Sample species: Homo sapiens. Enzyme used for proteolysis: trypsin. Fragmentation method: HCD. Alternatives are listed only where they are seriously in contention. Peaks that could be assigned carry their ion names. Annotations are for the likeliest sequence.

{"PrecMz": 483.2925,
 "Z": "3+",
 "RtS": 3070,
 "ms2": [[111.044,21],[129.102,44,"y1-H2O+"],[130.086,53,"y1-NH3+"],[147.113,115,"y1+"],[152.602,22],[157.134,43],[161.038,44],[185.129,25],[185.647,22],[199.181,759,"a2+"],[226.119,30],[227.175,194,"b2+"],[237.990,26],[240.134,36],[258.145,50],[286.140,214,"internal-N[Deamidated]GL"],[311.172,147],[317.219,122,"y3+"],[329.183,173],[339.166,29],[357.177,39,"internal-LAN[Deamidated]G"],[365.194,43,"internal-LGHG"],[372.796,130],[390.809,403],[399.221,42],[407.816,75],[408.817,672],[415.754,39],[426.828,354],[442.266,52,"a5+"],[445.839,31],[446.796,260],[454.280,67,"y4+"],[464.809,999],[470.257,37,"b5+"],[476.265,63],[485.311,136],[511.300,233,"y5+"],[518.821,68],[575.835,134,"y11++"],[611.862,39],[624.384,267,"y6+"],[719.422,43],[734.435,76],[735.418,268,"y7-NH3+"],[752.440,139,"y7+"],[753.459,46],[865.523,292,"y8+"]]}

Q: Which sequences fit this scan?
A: ILAN[Deamidated]GLLQLGHGLK 0.99

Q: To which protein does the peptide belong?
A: Angiopoietin-related protein 3 (ANGPTL3, Q9Y5C1), residues 45 to 58.

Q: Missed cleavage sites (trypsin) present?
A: No missed cleavages.

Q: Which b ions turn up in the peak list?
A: b2 and b5.